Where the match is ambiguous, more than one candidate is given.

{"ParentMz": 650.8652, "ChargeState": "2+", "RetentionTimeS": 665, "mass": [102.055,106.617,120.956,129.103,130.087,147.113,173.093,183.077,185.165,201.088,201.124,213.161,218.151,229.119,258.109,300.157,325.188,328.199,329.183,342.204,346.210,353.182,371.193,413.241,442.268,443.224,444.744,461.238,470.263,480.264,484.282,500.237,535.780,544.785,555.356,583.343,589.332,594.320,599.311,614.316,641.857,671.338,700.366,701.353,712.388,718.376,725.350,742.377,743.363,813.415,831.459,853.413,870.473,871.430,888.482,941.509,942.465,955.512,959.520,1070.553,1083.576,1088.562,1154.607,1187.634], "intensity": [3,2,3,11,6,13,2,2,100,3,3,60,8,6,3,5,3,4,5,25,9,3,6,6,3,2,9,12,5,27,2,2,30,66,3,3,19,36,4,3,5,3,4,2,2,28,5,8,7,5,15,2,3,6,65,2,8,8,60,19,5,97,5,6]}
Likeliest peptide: LVEAGLEKDQAK
Match confidence: high, 99%
Not ruled out: n/a
Modifications: none
Precursor mass error: +9.5 ppm
Matched intensity: 93%
Bond coverage: 11 of 11
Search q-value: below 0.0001
Species: Methanococcus maripaludis
Measured neutral mass: 1299.716 Da
Order taken from the database: none
Annotation:
102.055: immonium E
129.103: y1-H2O
130.087: y1-NH3
147.113: y1
173.093: internal EA-CO
183.077: internal EA-H2O
185.165: a2
201.088: internal EA
201.124: y2-NH3
213.161: b2
218.151: y2
229.119: internal VE
258.109: internal EAG
300.157: internal VEA
328.199: y3-H2O
329.183: y3-NH3
342.204: b3
346.210: y3
371.193: internal EAGL
413.241: b4
442.268: a5
443.224: y4-H2O
444.744: y8^2
461.238: y4
470.263: b5
480.264: y9^2
535.780: y10-H2O^2
544.785: y10^2
555.356: a6
583.343: b6
589.332: y5
594.320: y11^2
641.857: parent-H2O^2
700.366: y6-H2O
701.353: y6-NH3
712.388: b7
718.376: y6
831.459: y7
870.473: y8-H2O
888.482: y8
941.509: y9-H2O
955.512: b9
959.520: y9
1070.553: y10-H2O
1083.576: b10
1088.562: y10
1154.607: b11
1187.634: y11

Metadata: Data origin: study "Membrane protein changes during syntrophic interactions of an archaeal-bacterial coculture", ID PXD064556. Species listed for the study: Nitratidesulfovibrio vulgaris str. Hildenborough and Methanococcus maripaludis S2. Experimental condition: material: whole cells; medium: CCMA medium, anaerobic, 37 °C; time: stationary phase. Proteolysis was carried out with trypsin. Recorded with HCD fragmentation (instrument: Orbitrap Exploris 480).